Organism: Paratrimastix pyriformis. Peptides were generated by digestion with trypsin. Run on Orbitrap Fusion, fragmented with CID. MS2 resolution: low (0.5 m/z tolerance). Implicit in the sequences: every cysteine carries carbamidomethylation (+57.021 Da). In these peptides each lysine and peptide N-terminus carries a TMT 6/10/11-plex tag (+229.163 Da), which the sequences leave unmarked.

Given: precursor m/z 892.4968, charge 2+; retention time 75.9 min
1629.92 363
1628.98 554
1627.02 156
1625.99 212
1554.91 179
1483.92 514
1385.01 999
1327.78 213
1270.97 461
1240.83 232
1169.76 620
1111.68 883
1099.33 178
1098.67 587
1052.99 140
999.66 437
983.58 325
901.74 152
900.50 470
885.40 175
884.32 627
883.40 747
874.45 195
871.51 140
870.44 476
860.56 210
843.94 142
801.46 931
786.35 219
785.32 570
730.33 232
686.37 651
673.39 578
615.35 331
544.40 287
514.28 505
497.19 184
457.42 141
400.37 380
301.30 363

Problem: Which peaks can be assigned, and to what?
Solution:
y4	514.28
y5	615.35
y6	686.37
y7	785.32
y9	983.58
y11	1111.68
y12	1240.83
y13	1327.78
y14	1385.01
y15	1483.92
b1	301.30
b2	400.37
b3	457.42
b4	544.40
b5	673.39
b6	730.33
b7	801.46
b8	900.50
b9	999.66
b10	1098.67
b11	1169.76
b12	1270.97
y4-NH3	497.19
prec-H2O 2+	883.40
y7 iso1	786.35

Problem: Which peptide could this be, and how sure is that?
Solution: AVGSEGAVVVATPNQR (0.99)

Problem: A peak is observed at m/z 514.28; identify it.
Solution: m/z 514.28 = y4; the last 4 residues (PNQR), charge 1+.

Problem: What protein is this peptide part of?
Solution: HECT E3 ubiquitin ligase (PAPYR_11101, A0ABQ8U8Q8), residues 1721 to 1736.

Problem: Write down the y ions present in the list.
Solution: y4, y5, y6, y7, y9, y11, y12, y13, y14 and y15.